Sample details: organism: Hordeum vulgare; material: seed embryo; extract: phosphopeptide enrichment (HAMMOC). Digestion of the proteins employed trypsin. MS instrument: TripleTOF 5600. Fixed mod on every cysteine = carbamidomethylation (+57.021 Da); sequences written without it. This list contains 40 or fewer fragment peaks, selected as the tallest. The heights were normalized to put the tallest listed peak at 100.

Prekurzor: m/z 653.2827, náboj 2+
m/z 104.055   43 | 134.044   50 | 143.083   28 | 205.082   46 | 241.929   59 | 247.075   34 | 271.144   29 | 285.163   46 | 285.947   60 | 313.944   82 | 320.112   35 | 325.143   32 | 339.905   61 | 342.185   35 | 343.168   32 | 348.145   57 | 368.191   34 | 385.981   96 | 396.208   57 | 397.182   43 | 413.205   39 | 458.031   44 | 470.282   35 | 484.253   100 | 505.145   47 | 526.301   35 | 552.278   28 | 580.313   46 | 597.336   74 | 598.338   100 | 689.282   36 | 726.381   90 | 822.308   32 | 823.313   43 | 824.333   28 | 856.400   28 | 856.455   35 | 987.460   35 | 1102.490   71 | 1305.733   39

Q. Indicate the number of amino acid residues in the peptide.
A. Peptide length = 13 residues.

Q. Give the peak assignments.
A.
immonium M 104.055
y(1)+ 134.044
b(2)+ 143.083
y(2)+ 205.082
y(3)+ 320.112
b(6)+ 484.253
b(7)-NH3+ 580.313
b(7)+ 597.336
b(8)+ 726.381
y(7)+ 822.308

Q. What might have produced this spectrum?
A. AAAQAALEEMDAD
Assignment confidence: 0.99

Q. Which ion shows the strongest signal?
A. What appears at m/z 484.253 is b(6)+, namely the first 6 residues (AAAQAA), charge 1+.

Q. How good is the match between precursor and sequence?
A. The deviation from the calculated m/z of 653.2850 is -3.5 ppm.